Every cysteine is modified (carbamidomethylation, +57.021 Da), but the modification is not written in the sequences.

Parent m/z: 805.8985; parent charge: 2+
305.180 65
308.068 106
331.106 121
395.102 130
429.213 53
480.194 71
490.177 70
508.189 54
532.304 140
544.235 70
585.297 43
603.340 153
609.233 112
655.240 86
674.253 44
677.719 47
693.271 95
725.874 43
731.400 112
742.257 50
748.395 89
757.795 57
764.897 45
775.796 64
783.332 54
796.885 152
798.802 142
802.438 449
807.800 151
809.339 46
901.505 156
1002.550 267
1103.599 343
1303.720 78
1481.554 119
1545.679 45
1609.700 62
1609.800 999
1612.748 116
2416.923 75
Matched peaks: 305.180 is y3, 532.304 is y6, 603.340 is y7, 731.400 is y8, 802.438 is y9, 901.505 is y10, 1002.550 is y11, 1103.599 is y12, 1303.720 is y14, 725.874 is y15 2+, 308.068 is b2, 395.102 is b3, 508.189 is b4, 609.233 is b5, 809.339 is b7, 331.106 is b3-CH4SO, 490.177 is b4-H2O, 480.194 is a4, 796.885 is p-H2O 2+
Call: CM[+15.9949]SLTTVAQAGGISAK - 99%
PTMs: oxidation on M2 | Elemental formula: C65H115N19O24S2 | Calculated monoisotopic mass: 1609.7804 Da | Error: +1.3 ppm | Protein match: Urokinase plasminogen activator surface receptor-like (LOC109089066, A0A8C1L0K4) | Residues: 47-62 | Neutral mass: 1609.782 Da | Residues whose order the peaks leave open: G11-I13, S14-K16

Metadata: Proteolysis was carried out with trypsin. Acquired on timsTOF Pro.